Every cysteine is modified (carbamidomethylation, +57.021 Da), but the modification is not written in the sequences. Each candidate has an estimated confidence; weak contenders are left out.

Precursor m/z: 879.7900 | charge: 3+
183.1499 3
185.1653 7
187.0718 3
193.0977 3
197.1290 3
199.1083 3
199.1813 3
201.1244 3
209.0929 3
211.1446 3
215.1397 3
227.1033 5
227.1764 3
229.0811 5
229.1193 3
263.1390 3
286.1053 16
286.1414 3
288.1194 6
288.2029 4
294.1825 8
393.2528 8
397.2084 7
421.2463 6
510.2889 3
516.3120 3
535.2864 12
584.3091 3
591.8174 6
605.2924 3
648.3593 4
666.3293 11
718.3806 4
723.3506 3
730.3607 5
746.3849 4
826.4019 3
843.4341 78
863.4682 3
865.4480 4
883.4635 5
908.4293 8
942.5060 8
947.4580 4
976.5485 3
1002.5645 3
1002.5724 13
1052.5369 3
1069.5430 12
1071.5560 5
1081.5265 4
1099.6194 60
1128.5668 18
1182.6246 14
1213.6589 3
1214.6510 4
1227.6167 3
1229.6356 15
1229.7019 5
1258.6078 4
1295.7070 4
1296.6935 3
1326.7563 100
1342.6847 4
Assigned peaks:
a2 199.1083
b2-H2O 209.0929
b2 227.1033
int(GEV) 286.1414
int(TGE) 288.1194
int(LPEG) 397.2084
b6-H2O 605.2924
b7-H2O 718.3806
int(PEGLFW) 730.3607
y6 746.3849
y7-NH3 826.4019
y7 843.4341
b8-H2O 865.4480
b8 883.4635
y8 942.5060
b9 1069.5430
y9 1071.5560
y10 1128.5668
b10 1182.6246
y11 1229.6356
b11 1295.7070
y12 1342.6847
Best candidate: EPLPEGLFWLLLTGEVPSEQQVR
Probability correct: 90%
Modified residues: none; Formula: C122H189N29O36; Calculated mass: 2636.3850 Da; Precursor mass error: -14.0 ppm; Explained intensity: 37%; Cleavages seen: 11 of 22; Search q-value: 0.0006; Protein match: Citrate synthase (SMACR_02401, A0A8S8ZFM5); Species: Sordaria macrospora; Order not shown by the fragments: E1-P2, L3-F8, S18-R23

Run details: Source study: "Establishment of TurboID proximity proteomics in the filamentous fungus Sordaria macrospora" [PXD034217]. Species sampled: Sordaria macrospora. Sample conditions: material: mycelium; medium: Sordaria Westergaard's medium with 50 nM biotin and 40 mg/L arginine; time: 4 days growth; treatment: biotin boost 10 µM, 30 min; extract: biotin affinity purification (Strep-Tactin). Cleavage enzyme: trypsin. Acquisition instrument: Q Exactive HF. Fragments with a clear isotope pattern were recalculated as singly charged ions.